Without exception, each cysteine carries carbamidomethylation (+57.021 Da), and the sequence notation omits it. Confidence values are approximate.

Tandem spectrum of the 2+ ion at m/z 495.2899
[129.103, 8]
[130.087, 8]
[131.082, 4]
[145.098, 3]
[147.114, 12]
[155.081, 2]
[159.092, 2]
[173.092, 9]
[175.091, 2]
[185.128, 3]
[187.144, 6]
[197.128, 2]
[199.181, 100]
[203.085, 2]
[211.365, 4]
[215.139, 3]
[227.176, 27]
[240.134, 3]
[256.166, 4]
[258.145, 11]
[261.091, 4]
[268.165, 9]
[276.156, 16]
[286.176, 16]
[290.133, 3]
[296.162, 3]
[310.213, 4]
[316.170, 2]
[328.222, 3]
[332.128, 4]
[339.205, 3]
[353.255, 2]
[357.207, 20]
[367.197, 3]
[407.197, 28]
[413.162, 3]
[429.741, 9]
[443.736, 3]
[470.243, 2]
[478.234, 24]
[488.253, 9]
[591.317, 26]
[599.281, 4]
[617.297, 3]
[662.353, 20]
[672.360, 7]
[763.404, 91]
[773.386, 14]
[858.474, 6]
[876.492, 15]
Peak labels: y1-H2O 129.103; y1-NH3 130.087; internal TA-CO 145.098; y1 147.114; internal TA-H2O 155.081; internal TA 173.092; internal AM-CO 175.091; internal AL 185.128; internal LT-CO 187.144; internal LT-H2O 197.128; a2 199.181; internal AM 203.085; internal LT 215.139; b2 227.176; internal ALA 256.166; y2-H2O 258.145; internal ME 261.091; internal LTA-H2O 268.165; y2 276.156; internal LTA 286.176; y5(2+) 296.162; b3-H2O 310.213; internal LAM 316.170; b3 328.222; internal AME 332.128; y3 407.197; y8-H2O(2+) 429.741; y4 478.234; y5 591.317; y6 662.353; y7 763.404; y8-H2O 858.474; y8 876.492
Leading candidate: LLTALAMEK [99%]
Modified residues: none | Monoisotopic mass: 988.5627 Da | Intensity explained: 84% | Bond coverage: 8 of 8 | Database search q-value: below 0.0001 | Observed mass: 988.565 Da | Residues whose order the peaks leave open: none

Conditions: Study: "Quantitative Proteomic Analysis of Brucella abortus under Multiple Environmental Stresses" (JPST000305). Source species: Brucella abortus. Cells were washed, sonicated in lysis buffer, then proteins were reduced, alkylated and trypsin-digested in solution. Nano-LC C18, 195 min gradient, Q Exactive HF, data-dependent top-15 HCD, label-free quantification with Proteome Discoverer/SEQUEST. The sample was digested using trypsin.